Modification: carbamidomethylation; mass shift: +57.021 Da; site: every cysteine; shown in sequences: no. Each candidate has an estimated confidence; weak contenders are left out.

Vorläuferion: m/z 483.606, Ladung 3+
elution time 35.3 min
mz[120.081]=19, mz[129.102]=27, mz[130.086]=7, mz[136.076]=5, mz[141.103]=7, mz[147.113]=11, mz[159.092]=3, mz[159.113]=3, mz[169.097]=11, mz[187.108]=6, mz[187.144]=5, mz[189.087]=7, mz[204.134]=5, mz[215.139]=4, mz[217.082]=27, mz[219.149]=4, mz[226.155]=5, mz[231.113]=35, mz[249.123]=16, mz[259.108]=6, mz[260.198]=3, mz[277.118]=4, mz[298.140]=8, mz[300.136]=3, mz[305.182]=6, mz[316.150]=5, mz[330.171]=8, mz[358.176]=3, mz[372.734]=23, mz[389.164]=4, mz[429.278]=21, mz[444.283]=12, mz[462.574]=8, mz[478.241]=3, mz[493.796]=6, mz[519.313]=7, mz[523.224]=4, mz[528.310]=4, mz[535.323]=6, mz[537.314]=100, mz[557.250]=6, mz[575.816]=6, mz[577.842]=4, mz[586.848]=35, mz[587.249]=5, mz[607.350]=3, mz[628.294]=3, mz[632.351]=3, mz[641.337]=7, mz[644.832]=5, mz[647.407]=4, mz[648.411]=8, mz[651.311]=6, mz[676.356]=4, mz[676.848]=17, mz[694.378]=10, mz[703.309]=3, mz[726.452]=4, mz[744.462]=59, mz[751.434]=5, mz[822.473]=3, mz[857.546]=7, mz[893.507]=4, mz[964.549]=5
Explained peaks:
147.113	y1
204.134	y2
305.182	y3
519.313	y5
647.407	y6
744.462	y7
372.734	y7++
857.546	y8
429.278	y8++
493.796	y9++
537.314	y10++
586.848	y11++
277.118	b2
129.102	y1-H2O
130.086	y1-NH3
187.108	y2-NH3
726.452	y7-H2O
528.310	y10-H2O++
577.842	y11-H2O++
259.108	b2-H2O
358.176	b3-H2O
249.123	a2
187.144	internal-TI-CO
189.087	internal-SE-CO
215.139	internal-TI
217.082	internal-SE
226.155	internal-PK
298.140	internal-VSE-H2O
316.150	internal-VSE
330.171	internal-SEL
444.283	internal-KTIT
120.081	Imm-F
Sequence: EFVSELPKTITGK [confident, 99%]
Theoretical neutral mass: 1447.7922 Da
Share of listed intensity explained: 70%
Backbone bonds with an ion: 10 of 12
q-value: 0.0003
Cleavage: one end was not made by the enzyme
Residues the ladder does not order: E1-F2, T9-I10

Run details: Instrument: Orbitrap Fusion ETD (fragmentation by HCD). Origin: chemical peptide synthesis.